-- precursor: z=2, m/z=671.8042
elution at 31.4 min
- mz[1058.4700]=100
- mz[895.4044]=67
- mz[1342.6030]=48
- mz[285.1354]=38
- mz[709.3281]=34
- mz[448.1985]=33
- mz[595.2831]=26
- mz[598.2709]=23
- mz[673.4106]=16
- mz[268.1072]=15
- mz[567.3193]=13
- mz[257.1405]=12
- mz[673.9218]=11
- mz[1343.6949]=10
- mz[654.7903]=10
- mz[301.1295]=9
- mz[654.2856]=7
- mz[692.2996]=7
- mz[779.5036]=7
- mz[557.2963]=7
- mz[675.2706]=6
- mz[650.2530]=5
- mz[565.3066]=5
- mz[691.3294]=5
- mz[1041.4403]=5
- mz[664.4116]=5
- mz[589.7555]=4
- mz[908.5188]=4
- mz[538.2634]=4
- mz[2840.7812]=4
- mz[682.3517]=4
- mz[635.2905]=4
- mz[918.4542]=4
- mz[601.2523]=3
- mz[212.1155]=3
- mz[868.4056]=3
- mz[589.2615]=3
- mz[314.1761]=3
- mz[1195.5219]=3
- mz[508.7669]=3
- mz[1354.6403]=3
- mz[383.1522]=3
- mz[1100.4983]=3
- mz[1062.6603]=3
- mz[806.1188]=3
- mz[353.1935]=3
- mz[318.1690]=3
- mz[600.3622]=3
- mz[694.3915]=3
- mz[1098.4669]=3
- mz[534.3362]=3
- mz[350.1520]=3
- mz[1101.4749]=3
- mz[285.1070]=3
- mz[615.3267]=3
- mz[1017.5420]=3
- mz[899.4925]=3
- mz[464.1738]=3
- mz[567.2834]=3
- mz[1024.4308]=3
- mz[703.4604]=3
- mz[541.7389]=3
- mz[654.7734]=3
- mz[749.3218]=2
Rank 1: FHYWNGEYAR, confident
Molecular formula: C64H79N17O16
Explained intensity: 66%
Cleavages seen: 6 of 9
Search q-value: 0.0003
Precursor neutral mass: 1341.594 Da
Assigned peaks: 257.1405: a_2, 285.1354: b_2, 301.1295: internal HY, 350.1520: internal YW, 448.1985: b_3, 538.2634: y_4, 589.2615: y_9-H2O++, 589.7555: y_9-NH3++, 595.2831: y_5, 598.2709: y_9++, 601.2523: internal HYWN, 692.2996: y_6-NH3, 709.3281: y_6, 895.4044: y_7, 1041.4403: y_8-NH3, 1058.4700: y_8, 1195.5219: y_9, 1342.6030: prec

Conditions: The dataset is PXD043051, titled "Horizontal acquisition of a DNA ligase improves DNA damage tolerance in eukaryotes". Derived from Adineta vaga. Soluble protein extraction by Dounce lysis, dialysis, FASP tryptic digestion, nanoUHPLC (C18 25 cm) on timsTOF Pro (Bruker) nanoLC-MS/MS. Recorded for this sample: material: whole animal soluble protein extract. Cleaved with trypsin. For these measurements the instrument was timsTOF Pro.